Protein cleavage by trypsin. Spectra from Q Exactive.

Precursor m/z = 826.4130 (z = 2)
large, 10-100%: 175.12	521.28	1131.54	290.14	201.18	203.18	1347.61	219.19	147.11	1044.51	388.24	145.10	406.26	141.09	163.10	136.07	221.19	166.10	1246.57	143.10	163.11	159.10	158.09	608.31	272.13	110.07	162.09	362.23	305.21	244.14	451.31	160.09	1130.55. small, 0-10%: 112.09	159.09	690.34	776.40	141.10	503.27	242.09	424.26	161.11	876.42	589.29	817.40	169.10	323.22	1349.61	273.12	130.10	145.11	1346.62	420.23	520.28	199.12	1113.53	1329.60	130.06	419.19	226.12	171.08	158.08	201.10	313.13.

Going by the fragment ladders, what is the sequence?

The precursor ion at m/z 826.4130 carries charge 2+, so its neutral mass is 1650.811 Da.

The y series is read from the C-terminus and starts from water plus a proton (19.018):
y1 175.12: +156.10 = R
y2 290.14: +115.02 = a mass that would fit D
y3 419.19: +129.05 = E
y5 589.29: +170.10 = tentatively A + V, or G + L/I, order unknown
y6 690.34: +101.05 = T
y7 876.42: +186.08 = W
y9 1044.51: +168.09 = tentatively A + P, order unknown
y10 1131.54: +87.03 = S
y11 1246.57: +115.03 = a mass that would fit D
The gap from the last y ion to the whole peptide (MH+) is 405.25, which corresponds to T with the terminal +304.21

b series, reading in from the N-terminus, initial value a proton (1.007):
b1 406.26: +405.25 = T with the terminal +304.21
b2 521.28: +115.02 = a mass that would fit D
b? 776.40: +255.12 = a stretch that the mass alone does not identify

What the steps support is [iTRAQ8plex]-T[115.02 Da]S[168.09 Da]WT[170.10 Da]E[115.02 Da]R; they leave the rest open.

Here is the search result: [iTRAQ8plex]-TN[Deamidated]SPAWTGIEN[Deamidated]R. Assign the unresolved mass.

N[Deamidated] accounts for the 115.02 gap (calc. 115.027).
PA accounts for the 168.09 gap (calc. 168.090).
GI accounts for the 170.10 gap (calc. 170.106).
N[Deamidated] accounts for the 115.02 gap (calc. 115.027).
The whole peptide comes to 1650.816 Da, against 1650.811 measured.

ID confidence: 99%
Explained peaks:
ion	m/z
y1	175.12
b2	521.28
y10	1131.54
y2	290.14
y9	1044.51
b1	406.26
y11	1246.57
y1-NH3	158.09
y2-H2O	272.13
imm(R-NH3)	112.09
imm(W)	159.09
y6	690.34
b5	776.40
PA-CO internal	141.10
b2-H2O	503.27
y7	876.42
y5	589.29
precursor-H2O²⁺	817.40
PA internal	169.10
y2-NH3	273.12
y10-H2O	1113.53
y3	419.19